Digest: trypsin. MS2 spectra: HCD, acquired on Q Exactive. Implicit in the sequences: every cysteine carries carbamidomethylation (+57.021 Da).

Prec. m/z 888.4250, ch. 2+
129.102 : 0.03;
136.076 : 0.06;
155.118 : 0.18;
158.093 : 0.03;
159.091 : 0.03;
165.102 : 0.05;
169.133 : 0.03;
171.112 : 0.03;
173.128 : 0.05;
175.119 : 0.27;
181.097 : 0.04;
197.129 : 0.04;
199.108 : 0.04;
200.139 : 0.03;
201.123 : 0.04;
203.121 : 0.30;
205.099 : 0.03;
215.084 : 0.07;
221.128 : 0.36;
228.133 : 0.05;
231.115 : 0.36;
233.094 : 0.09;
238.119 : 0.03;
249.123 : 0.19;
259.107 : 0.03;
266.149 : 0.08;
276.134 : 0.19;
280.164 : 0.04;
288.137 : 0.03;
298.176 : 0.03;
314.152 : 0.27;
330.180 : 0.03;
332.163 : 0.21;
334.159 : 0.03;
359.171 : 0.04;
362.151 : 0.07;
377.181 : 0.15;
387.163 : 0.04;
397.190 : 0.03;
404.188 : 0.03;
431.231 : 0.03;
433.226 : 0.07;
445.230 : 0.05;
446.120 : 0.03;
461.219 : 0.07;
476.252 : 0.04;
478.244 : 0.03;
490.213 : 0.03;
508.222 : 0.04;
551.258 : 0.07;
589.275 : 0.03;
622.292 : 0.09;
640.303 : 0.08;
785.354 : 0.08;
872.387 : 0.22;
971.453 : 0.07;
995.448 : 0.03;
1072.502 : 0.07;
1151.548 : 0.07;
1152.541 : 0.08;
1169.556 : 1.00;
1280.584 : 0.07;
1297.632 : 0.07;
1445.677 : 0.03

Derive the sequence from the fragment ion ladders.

The precursor ion at m/z 888.4250 carries charge 2+, so its neutral mass is 1774.835 Da.

y series, read from the C-terminus, starting from water plus a proton (19.018):
y1 175.119: +156.101 = R
y3 404.188: +229.069 = a gap that could be D + N
y4 551.258: +147.070 = F
y5 622.292: +71.034 = A
y6 785.354: +163.062 = Y
y7 872.387: +87.033 = S
y8 971.453: +99.066 = V
y9 1072.502: +101.049 = T
y10 1169.556: +97.054 = P
Between the last y ion and the whole peptide (MH+): 606.29 = a gap, left open

Beginning at a proton (1.007), read the b ions from the N-terminus:
b2 231.115: +230.108 = a gap that could be E + T, or M + V
b3 332.163: +101.048 = T

Across the two ladders, b 332.163 to the complement of y 1169.556: 275.13 = a gap that could be F + Q, or K + M(+15.99)

So far the sequence reads <230.108>T<275.13>PTVSYAF<229.069>R, with masses in place of the unread parts.

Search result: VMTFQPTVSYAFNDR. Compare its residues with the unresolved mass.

The gap of 230.108 is VM, calculated 230.109.
The gap of 275.13 is FQ, calculated 275.127.
The gap of 229.069 is ND, calculated 229.070.
Peptide mass: 1774.835 Da (calculated).

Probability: 99%
Fragment matches:
- 136.076: immonium Y
- 158.093: y1-17
- 171.112: internal PT-28
- 173.128: internal TV-28
- 175.119: y1
- 181.097: internal PT-18
- 199.108: internal PT
- 201.123: internal TV
- 203.121: a2
- 205.099: internal MT-28
- 215.084: internal MT-18
- 221.128: internal TF-28
- 231.115: b2
- 233.094: internal MT
- 249.123: internal TF
- 276.134: internal FQ
- 280.164: internal PTV-18
- 298.176: internal PTV
- 314.152: b3-18
- 332.163: b3
- 359.171: internal TFQ-18
- 377.181: internal TFQ
- 387.163: y3-17
- 404.188: y3
- 461.219: b4-18
- 508.222: internal MTFQ
- 551.258: y4
- 589.275: b5-18
- 622.292: y5
- 640.303: y11-18^2
- 785.354: y6
- 872.387: y7
- 971.453: y8
- 1072.502: y9
- 1151.548: y10-18
- 1169.556: y10
- 1280.584: y11-17